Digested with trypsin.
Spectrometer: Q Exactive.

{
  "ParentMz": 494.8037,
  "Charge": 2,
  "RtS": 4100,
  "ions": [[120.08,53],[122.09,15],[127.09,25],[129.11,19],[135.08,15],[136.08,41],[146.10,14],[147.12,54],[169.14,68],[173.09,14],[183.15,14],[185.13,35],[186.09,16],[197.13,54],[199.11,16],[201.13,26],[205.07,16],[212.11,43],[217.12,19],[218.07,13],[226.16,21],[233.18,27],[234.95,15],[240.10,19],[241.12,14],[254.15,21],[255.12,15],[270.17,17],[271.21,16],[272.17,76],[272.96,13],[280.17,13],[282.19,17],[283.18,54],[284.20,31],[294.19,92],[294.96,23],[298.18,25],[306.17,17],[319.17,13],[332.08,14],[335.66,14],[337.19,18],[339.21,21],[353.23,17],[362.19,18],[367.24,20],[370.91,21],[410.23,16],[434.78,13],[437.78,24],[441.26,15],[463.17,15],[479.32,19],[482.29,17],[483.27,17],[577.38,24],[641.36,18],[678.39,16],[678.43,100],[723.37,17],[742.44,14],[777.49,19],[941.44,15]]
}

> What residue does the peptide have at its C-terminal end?
Lysine [K].

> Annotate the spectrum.
120.08 [F immonium] | 129.11 [y1-H2O+] | 147.12 [y1+] | 212.11 [b3+] | 254.15 [internal-GPV] | 272.17 [internal-TVA] | 280.17 [internal-PVT-H2O] | 284.20 [internal-VAL] | 294.19 [y2+] | 298.18 [internal-PVT] | 437.78 [y8++] | 577.38 [y5+] | 678.43 [y6+] | 777.49 [y7+]

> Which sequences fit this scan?
#1 GGPVTVALFK | 0.99

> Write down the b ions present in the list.
b3.